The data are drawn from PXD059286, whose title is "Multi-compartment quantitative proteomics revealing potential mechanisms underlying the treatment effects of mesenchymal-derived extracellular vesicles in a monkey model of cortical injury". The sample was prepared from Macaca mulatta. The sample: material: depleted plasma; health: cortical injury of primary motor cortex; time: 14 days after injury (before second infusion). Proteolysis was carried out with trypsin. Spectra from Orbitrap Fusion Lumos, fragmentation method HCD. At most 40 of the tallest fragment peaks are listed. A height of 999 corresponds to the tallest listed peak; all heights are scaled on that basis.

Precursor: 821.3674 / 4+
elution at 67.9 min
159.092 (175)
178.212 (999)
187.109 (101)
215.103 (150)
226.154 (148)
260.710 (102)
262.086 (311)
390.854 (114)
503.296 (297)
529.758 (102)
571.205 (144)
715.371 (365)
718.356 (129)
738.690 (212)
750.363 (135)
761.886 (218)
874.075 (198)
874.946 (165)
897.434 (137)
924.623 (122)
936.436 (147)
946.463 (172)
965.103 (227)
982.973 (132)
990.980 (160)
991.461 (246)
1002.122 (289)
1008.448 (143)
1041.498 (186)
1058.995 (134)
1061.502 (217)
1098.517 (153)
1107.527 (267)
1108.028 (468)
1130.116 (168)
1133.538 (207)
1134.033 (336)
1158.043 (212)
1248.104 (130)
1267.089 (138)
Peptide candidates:
1. TC[Carbamidomethyl]QSWSSMTPHWHQRTTEYYPDGGLTR (prob. 0.90)
Chemical formula: C142H204N42O45S2
Calculated monoisotopic mass: 3281.4407 Da
Mass error: -0.1 ppm
Intensity explained: 41%
Cleavages seen: 11 of 26
Protein: Apolipoprotein(a) (LPA, P14417)
Taxon: Macaca mulatta
Order taken from the database: T1-C2, S4-W5, S7-M8, H11-W12, H13-E18, P21-D22, G23-R27
Labelled peaks: 1108.03 -> y18++ isotope, 715.37 -> y7, 262.09 -> b2, 503.30 -> y5, 1107.53 -> y18++, 965.10 -> y24+++, 738.69 -> y18+++, 1158.04 -> y19++, 874.08 -> y22+++, 1041.50 -> y9, 159.09 -> immonium W, 1098.52 -> y18-H2O++, 1267.09 -> y21++, 897.43 -> y15++, 1059.00 -> y17++